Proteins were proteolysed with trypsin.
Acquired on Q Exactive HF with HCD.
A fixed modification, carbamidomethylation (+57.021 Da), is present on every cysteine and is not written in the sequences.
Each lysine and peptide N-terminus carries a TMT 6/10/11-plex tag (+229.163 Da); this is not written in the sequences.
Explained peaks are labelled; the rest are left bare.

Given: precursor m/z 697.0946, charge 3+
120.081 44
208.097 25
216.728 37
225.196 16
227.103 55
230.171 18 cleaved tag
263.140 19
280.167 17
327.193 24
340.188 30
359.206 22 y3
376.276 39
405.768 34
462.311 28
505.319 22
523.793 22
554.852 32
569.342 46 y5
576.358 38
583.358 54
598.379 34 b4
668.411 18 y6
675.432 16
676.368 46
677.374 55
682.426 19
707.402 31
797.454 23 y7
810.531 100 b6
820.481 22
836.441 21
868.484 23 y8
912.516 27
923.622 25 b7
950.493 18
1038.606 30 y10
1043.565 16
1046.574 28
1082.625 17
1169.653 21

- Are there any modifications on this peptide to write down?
  Negative.

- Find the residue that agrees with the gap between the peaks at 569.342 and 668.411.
  The two peaks differ by 99.069; this matches valine (V), residue mass 99.068.

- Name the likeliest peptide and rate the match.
  LSPAVLLQGLAEVPIPSR - 99%

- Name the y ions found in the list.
  y3, y5, y6, y7, y8 and y10.

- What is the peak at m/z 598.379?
  m/z: 598.379 | Ion: b4 | Description: the first 4 residues (LSPA), charge 1+